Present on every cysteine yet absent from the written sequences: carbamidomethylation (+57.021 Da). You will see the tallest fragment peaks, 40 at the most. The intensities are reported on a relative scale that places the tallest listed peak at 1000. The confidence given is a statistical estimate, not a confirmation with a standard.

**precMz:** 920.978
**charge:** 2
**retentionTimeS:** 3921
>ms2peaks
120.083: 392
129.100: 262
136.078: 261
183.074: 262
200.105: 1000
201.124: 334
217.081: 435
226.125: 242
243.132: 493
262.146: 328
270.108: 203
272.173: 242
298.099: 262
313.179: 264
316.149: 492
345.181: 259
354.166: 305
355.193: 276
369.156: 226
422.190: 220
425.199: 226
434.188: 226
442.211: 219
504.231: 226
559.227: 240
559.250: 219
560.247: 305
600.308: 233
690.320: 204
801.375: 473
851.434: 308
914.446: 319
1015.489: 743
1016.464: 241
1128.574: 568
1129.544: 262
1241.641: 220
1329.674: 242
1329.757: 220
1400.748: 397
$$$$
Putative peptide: AQIEASIITLLEHCSR (0.99)
Formula: C78H133N23O26S
Explained intensity: 34%
Backbone bonds with an ion: 8 of 15
Organism: Mus musculus
Fragment matches:
y2 262.146
y4 559.250
y6 801.375
y7 914.446
y8 1015.489
y9 1128.574
b2 200.105
b6 600.308
b2-NH3 183.074
b4-NH3 425.199

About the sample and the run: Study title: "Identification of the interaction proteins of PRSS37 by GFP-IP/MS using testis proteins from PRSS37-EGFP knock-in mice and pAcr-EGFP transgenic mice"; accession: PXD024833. organism=Mus musculus. Testis lysates immunoprecipitated with anti-GFP mAb magnetic beads; SDS elution, TCA precipitation, reduction/alkylation, trypsin digestion; nanoLC C18 90 min gradient on TripleTOF 5600, IDA mode. Sample details: material: testis; genotype: PRSS37-EGFP knock-in heterozygous; extract: anti-GFP immunoprecipitation. The sample was digested using trypsin. The mass spectrometer used for acquisition was TripleTOF 5600.